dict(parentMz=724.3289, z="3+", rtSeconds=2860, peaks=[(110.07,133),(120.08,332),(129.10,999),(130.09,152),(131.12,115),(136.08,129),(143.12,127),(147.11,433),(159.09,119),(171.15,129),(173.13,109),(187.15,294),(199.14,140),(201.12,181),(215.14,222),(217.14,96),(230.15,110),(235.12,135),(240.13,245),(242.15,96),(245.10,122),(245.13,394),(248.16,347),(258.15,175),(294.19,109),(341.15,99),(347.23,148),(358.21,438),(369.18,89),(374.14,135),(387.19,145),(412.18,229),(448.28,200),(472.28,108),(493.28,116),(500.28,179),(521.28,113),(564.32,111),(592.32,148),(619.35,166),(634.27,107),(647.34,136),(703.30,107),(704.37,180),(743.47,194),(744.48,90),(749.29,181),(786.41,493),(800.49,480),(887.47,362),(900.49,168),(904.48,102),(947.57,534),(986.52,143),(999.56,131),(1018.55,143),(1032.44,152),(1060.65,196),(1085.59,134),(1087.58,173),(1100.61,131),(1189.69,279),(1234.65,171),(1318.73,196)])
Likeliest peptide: LQPENAIPM[Oxidation]EPWN[Deamidated]GEADDK [55%]
Precursor neutral mass: 2169.965 Da
Peaks accounted for:
147.11: y1
634.27: y6
749.29: y7
1032.44: y9
703.30: y12^2
242.15: b2
129.10: y1-18
130.09: y1-17
159.09: imm. W

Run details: The sample originates from Saccharomyces cerevisiae. Sample conditions: material: mitochondria; genotype: fmp40 deletion; method: Orbitrap Exploris 480, DDA positive mode. Proteolytic enzyme: trypsin. Tandem mass spectra were obtained by HCD.